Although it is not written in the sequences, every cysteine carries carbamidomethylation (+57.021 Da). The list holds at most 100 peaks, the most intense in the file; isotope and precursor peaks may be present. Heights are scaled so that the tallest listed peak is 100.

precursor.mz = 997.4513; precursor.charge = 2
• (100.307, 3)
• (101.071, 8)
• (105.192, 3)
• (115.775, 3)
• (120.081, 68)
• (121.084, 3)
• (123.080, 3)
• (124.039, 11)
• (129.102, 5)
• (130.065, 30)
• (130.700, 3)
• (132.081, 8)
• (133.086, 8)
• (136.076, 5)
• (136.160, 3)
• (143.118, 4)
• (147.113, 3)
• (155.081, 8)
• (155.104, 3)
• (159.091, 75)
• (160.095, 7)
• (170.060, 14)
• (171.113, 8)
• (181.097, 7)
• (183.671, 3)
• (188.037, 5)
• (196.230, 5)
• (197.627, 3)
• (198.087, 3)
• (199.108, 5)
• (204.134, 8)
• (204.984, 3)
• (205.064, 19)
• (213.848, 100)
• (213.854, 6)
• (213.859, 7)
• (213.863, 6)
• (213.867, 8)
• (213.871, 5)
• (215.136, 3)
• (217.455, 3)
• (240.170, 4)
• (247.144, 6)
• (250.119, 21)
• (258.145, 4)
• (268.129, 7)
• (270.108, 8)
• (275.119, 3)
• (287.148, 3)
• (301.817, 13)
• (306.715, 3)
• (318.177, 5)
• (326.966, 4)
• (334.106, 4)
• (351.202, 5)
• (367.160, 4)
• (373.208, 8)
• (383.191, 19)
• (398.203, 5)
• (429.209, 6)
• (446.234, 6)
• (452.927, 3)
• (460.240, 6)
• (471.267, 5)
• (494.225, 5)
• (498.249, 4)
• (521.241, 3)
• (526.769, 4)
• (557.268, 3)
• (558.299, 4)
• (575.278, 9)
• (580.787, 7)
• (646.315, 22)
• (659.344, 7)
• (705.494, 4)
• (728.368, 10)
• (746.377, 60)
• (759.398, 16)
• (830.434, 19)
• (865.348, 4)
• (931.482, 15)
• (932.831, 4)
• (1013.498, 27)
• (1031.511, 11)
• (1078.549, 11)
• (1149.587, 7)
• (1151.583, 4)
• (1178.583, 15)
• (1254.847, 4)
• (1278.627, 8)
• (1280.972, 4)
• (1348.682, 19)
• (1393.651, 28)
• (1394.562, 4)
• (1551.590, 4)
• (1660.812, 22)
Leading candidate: GM[Oxidation]EPGIDEAFTALAEQNGK
Confidence in the match: 0.90
Modified residues: oxidation on M2
Chemical formula: C84H132N22O32S
Monoisotopic mass: 1992.9099 Da
Precursor error: -10.9 ppm
Share of listed intensity explained: 32%
Source protein: Ferredoxin--NADP reductase (petH, Q55318)
Taxon: Synechocystis sp.
Observed mass: 1992.888 Da
Stretches of unproven order: G1-M2, P4-I6
Peak identities: immonium Q 101.071; immonium F 120.081; immonium F M+1 121.084; y(1)-H2O 129.102; y(1) 147.113; y(2) 204.134; b(2) 205.064; b(3)-CH4SO 270.108; y(3) 318.177; b(3) 334.106; b(4)-CH4SO 367.160; int. PGID 383.191; y(4)-NH3 429.209; y(4) 446.234; y(5)-H2O 557.268; y(5) 575.278; y(6) 646.315; y(7) 759.398; y(8) 830.434; y(9) 931.482; y(10) 1078.549; y(11) 1149.587; y(12) 1278.627; y(13) 1393.651; y(16) 1660.812

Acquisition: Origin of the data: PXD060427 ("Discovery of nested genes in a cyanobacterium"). Sample from Synechocystis sp. PCC 6803. Conditions of this sample: strain: PCC 6803 wild type; material: cells; genotype: wild type carrying rhamnose-inducible FLAG-tagged protein plasmid; medium: CD medium, high-density cultivation; time: 24 h after rhamnose induction; extract: anti-FLAG co-immunoprecipitation eluate. Proteins were proteolysed with trypsin. The mass spectrometer used for acquisition was Q Exactive HF. Where isotope peaks gave a fragment's charge, it was converted to its singly charged m/z.